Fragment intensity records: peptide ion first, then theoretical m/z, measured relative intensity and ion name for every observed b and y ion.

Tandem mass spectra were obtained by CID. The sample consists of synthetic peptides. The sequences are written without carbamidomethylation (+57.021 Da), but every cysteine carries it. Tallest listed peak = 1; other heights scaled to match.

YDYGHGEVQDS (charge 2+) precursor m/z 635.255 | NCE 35
221.077 : 0.100 <y2>
279.098 : 0.060 <b2>
349.135 : 0.080 <y3>
448.204 : 0.050 <y4>
461.190 : 0.030 <b8(2+)>
496.209 : 0.080 <y9(2+)>
525.220 : 0.200 <b9(2+)>
582.733 : 1.000 <b10(2+)>
693.263 : 0.010 <b6>
771.327 : 0.030 <y7>
822.305 : 0.150 <b7>
828.348 : 0.040 <y8>
921.374 : 0.320 <b8>
991.412 : 0.070 <y9>
1049.432 : 0.380 <b9>

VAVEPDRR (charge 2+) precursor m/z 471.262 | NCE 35
171.113 : 0.110 <b2>
175.119 : 0.210 <y1>
270.181 : 0.070 <b3>
272.154 : 0.200 <y4(2+)>
331.220 : 1.000 <y2>
336.675 : 0.030 <y5(2+)>
384.206 : 0.020 <b7(2+)>
386.209 : 0.170 <y6(2+)>
399.224 : 0.430 <b4>
421.728 : 0.170 <y7(2+)>
446.247 : 0.020 <y3>
543.300 : 0.150 <y4>
611.304 : 0.460 <b6>
672.342 : 0.030 <y5>
767.405 : 0.060 <b7>
771.411 : 0.020 <y6>

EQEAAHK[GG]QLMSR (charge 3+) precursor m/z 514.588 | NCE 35
175.119 : 0.020 <y1>
258.108 : 0.020 <b2>
262.151 : 0.060 <y2>
317.671 : 0.010 <y5(2+)>
393.191 : 0.310 <y3>
438.740 : 0.230 <y6(2+)>
454.715 : 0.060 <b7(2+)>
458.188 : 0.020 <b4>
506.276 : 0.340 <y4>
507.269 : 0.330 <y7(2+)>
529.225 : 0.010 <b5>
542.788 : 0.570 <y8(2+)>
575.286 : 0.020 <b9(2+)>
578.306 : 1.000 <y9(2+)>
634.334 : 0.220 <y5>
640.806 : 0.020 <b10(2+)>
642.828 : 0.900 <y10(2+)>
666.284 : 0.020 <b6>
706.857 : 0.040 <y11(2+)>
876.472 : 0.020 <y6>

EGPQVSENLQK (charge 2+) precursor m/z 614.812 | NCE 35
275.171 : 0.030 <y2>
388.255 : 0.030 <y3>
412.183 : 0.010 <b4>
502.298 : 0.090 <y4>
511.251 : 0.080 <b5>
521.780 : 0.320 <y9(2+)>
550.291 : 0.030 <y10(2+)>
598.283 : 0.030 <b6>
631.341 : 0.090 <y5>
718.373 : 1.000 <y6>
727.326 : 0.010 <b7>
817.441 : 0.190 <y7>
945.500 : 0.010 <y8>
954.453 : 0.020 <b9>
1082.511 : 0.030 <b10>

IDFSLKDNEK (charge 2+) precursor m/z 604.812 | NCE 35
229.118 : 0.040 <b2>
373.706 : 0.030 <y6(2+)>
376.187 : 0.010 <b3>
390.198 : 0.100 <y3>
417.222 : 0.040 <y7(2+)>
463.219 : 0.030 <b4>
490.756 : 1.000 <y8(2+)>
505.225 : 0.120 <y4>
531.759 : 0.010 <b9(2+)>
548.269 : 0.200 <y9(2+)>
576.303 : 0.030 <b5>
633.320 : 0.150 <y5>
746.404 : 0.110 <y6>
819.425 : 0.090 <b7>
833.436 : 0.170 <y7>
933.468 : 0.010 <b8>
980.505 : 0.100 <y8>
1062.510 : 0.060 <b9>
1095.532 : 0.030 <y9>

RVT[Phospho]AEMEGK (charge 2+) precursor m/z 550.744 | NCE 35
204.134 : 0.540 <y2>
256.177 : 0.200 <b2>
297.134 : 0.020 <y5(2+)>
333.177 : 0.110 <y3>
384.659 : 0.010 <b6(2+)>
423.159 : 0.030 <y7(2+)>
437.191 : 0.160 <b3>
449.180 : 0.010 <b7(2+)>
464.217 : 0.470 <y4>
477.691 : 0.040 <b8(2+)>
508.228 : 0.100 <b4>
593.260 : 0.110 <y5>
637.271 : 0.300 <b5>
664.297 : 1.000 <y6>
768.311 : 0.170 <b6>
845.311 : 0.080 <y7>
897.354 : 0.740 <b7>
944.379 : 0.050 <y8>
954.375 : 0.110 <b8>

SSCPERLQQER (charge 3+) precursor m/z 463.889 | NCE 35
175.071 : 0.030 <b2>
335.102 : 0.040 <b3>
415.236 : 0.010 <y6(2+)>
415.695 : 0.010 <b7(2+)>
432.155 : 0.010 <b4>
479.757 : 0.010 <y7(2+)>
528.283 : 1.000 <y8(2+)>
608.299 : 0.510 <y9(2+)>

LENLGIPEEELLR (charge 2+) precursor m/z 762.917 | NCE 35
357.177 : 0.040 <b3>
470.261 : 0.040 <b4>
527.282 : 0.030 <b5>
530.330 : 0.010 <y4>
640.366 : 0.210 <b6>
641.854 : 0.100 <y11(2+)>
659.372 : 0.010 <y5>
885.468 : 1.000 <y7>
998.552 : 0.050 <y8>
1055.573 : 0.190 <y9>
1168.657 : 0.020 <y10>
1282.700 : 0.020 <y11>